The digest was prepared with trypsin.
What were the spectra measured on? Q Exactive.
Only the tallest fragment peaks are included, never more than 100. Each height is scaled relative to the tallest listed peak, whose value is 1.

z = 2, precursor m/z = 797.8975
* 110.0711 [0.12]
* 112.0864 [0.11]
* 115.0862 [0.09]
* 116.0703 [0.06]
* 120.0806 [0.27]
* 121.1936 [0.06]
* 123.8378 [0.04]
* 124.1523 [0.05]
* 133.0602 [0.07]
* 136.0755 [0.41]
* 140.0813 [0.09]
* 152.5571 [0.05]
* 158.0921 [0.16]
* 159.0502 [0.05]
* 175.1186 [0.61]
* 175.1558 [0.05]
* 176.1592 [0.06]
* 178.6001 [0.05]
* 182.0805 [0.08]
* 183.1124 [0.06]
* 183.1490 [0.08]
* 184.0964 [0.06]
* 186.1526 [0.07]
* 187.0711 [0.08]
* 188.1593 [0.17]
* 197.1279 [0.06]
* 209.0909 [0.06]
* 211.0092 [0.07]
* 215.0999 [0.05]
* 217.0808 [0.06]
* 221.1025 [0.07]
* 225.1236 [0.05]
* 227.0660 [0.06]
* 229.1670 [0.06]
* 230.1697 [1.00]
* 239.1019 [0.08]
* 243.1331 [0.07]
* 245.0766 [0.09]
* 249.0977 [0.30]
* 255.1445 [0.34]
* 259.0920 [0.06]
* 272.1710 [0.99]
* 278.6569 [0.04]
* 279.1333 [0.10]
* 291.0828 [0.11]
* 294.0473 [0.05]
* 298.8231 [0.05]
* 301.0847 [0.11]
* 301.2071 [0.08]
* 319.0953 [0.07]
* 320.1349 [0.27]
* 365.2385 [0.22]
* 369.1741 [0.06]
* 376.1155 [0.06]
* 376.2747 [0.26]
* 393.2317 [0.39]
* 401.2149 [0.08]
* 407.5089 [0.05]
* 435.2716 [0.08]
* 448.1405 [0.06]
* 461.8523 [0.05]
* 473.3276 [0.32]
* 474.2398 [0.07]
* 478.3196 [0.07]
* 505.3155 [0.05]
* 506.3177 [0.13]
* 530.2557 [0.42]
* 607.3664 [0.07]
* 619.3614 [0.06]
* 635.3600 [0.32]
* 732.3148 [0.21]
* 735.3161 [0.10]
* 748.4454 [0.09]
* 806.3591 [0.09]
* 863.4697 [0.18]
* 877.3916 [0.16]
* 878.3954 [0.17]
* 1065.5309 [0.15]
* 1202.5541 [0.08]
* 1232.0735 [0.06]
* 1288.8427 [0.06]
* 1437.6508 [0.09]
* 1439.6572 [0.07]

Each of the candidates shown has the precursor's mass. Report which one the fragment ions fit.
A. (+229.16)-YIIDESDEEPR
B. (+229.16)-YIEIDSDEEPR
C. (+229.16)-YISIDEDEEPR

(B)

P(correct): 0.99
Fragment matches: 112.09 = Imm-R-NH3, 136.08 = Imm-Y, 158.09 = y1-NH3, 175.12 = y1, 217.08 = int DE-CO, 225.12 = int IE-H2O, 227.07 = int DE-H2O, 230.17 = whole tag, 243.13 = int IE, 245.08 = int DE, 255.14 = y2-NH3, 259.09 = int EE, 272.17 = y2, 365.24 = a1, 393.23 = b1, 401.21 = y3, 478.32 = a2, 506.32 = b2, 530.26 = y4, 607.37 = a3, 635.36 = b3, 732.31 = y6, 748.45 = b4, 863.47 = b5, 1065.53 = b7, 1202.55 = y10